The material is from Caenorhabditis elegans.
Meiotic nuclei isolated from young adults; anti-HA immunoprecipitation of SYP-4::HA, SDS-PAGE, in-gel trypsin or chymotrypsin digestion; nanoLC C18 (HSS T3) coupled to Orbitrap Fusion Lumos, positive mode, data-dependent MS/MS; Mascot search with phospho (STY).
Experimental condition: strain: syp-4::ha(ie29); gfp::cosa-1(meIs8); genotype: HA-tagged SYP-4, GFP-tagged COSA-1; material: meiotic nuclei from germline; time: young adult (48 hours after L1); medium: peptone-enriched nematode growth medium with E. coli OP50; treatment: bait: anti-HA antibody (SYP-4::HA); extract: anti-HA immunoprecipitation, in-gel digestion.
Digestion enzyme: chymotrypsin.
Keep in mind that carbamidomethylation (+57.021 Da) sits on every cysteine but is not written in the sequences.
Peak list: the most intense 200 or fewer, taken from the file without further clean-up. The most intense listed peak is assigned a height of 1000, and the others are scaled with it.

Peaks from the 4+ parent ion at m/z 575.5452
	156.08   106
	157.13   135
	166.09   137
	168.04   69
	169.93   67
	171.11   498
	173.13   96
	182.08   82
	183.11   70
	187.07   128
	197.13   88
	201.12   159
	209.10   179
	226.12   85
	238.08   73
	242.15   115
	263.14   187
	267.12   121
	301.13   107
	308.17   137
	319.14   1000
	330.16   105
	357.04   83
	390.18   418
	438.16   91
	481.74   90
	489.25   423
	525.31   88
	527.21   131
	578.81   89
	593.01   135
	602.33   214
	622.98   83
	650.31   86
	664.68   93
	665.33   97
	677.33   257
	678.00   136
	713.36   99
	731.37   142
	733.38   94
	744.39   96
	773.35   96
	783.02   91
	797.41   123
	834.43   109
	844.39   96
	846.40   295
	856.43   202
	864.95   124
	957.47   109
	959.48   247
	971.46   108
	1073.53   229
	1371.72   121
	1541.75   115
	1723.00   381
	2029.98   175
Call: VGIADDNKDGKLNLDEIVAHY
Reliability: very strong
PTMs: none | Calculated mass: 2298.1492 Da | Precursor error: +1.1 ppm | Explained intensity: 57% | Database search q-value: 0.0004 | Species: Caenorhabditis elegans | Precursor neutral mass: 2298.152 Da | Order not shown by the fragments: V1-I3, A4-D6, N7-D9, G10-L12
Fragment annotation:
- 182.08: y1
- 319.14: y2
- 390.18: y3
- 489.25: y4
- 602.33: y5
- 731.37: y6
- 846.40: y7
- 959.48: y8
- 1073.53: y9
- 1371.72: y12
- 864.95: y15++
- 2029.98: y18
- 677.33: y18+++
- 301.13: y2-H2O
- 713.36: y6-H2O
- 856.43: y15-NH3++
- 971.46: y17-NH3++
- 171.11: int GI
- 187.07: int AD
- 209.10: int AH
- 242.15: int GIA
- 308.17: int VAH